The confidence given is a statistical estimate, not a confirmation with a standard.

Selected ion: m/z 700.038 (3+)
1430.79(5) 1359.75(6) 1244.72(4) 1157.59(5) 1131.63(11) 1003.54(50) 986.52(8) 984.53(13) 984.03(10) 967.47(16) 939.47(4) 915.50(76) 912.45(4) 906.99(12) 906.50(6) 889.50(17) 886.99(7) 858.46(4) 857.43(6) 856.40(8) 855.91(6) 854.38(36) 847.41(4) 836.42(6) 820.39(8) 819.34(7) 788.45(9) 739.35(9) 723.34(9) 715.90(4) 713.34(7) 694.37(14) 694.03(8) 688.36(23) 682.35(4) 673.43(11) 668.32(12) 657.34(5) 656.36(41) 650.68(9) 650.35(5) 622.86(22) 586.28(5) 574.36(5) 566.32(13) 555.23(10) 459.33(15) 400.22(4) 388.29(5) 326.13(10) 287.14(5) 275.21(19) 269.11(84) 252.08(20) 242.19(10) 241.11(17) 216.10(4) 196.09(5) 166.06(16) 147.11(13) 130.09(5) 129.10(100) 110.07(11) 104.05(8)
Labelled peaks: y1 at 147.11, y2 at 275.21, y3 at 388.29, y4 at 459.33, y5 at 574.36, y6 at 673.43, y7 at 788.45, y8 at 889.50, y9 at 1003.54, y10 at 1131.63, y10++ at 566.32, y11 at 1244.72, y11++ at 622.86, y12 at 1359.75, y13 at 1430.79, y13++ at 715.90, y17++ at 886.99, y18++ at 915.50, y19++ at 984.03, y19+++ at 656.36, b2 at 269.11, b3 at 326.13, b6 at 555.23, b7 at 668.32, b8 at 739.35, b9 at 854.38, b10 at 967.47, b14++ at 713.34, b16++ at 820.39, b17++ at 855.91, b18++ at 912.45, y1-H2O at 129.10, y1-NH3 at 130.09, y9-NH3 at 986.52, y18-H2O++ at 906.50, y18-NH3++ at 906.99, a2 at 241.11, a10 at 939.47, p-H2O+++ at 694.03, p-NH3+++ at 694.37, int(NT) at 216.10, int(LK) at 242.19, int(GGTA) at 287.14, imm. M at 104.05, imm. H at 110.07, y19++ isotope at 984.53
Rank 1: MHGGTALADLKNTDVDALKK
Estimated confidence: 0.99
Modified residues: none
Theoretical neutral mass: 2097.0888 Da
Share of listed intensity explained: 84%
Bonds covered: 17 of 19
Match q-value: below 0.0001
Taxon: Akkermansia muciniphila
Precursor neutral mass: 2097.092 Da
Order not fixed by the main ion series: G4-A6

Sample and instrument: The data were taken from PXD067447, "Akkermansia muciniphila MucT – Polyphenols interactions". Material from Akkermansia muciniphila ATCC BAA-835 was analysed. Sample details: strain: MucT (ATCC BAA-835); material: cells; medium: basal medium; treatment: vehicle control; time: 21 h. Enzyme used for proteolysis: trypsin. Run on Orbitrap Exploris 480, fragmented with HCD.